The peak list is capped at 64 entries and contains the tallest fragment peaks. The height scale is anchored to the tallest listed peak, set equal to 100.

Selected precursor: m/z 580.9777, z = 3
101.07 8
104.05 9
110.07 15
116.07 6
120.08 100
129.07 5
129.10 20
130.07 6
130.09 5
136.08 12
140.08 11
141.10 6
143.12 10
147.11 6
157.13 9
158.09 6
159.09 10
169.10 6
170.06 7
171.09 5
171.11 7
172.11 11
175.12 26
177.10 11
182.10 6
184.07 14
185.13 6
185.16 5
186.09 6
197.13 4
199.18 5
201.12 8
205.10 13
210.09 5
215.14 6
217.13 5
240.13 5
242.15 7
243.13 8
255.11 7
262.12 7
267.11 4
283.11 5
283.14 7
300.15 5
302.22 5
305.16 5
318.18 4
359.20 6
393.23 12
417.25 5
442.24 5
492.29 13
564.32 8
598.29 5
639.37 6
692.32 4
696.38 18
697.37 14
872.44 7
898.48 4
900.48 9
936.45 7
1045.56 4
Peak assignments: y1 = 175.12, y3 = 393.23, y4 = 492.29, y5 = 639.37, y6 = 696.38, y8 = 900.48, b9 = 898.48, b10 = 1045.56, y1-NH3 = 158.09, y2-NH3 = 305.16, int(GFG) = 262.12, int(PGQ) = 283.14, int(FVA) = 318.18, imm(Q) = 101.07, imm(M) = 104.05, imm(F) = 120.08
Best candidate: KPGQVLSMGFGFVAFR, probability 90%
PTMs: none
Chemical formula: C82H125N21O19S
Calculated mass: 1739.9181 Da
Precursor error: -3.9 ppm
Share of listed intensity explained: 40%
Bond coverage: 7 of 15
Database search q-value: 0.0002
Species: Neurospora crassa
Residues the ladder does not order: K1-M8, A14-F15

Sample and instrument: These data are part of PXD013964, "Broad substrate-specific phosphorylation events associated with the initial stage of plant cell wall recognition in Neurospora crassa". The sample was taken from Neurospora crassa. The proteins were cleaved with trypsin. Note that the instrument was Q Exactive.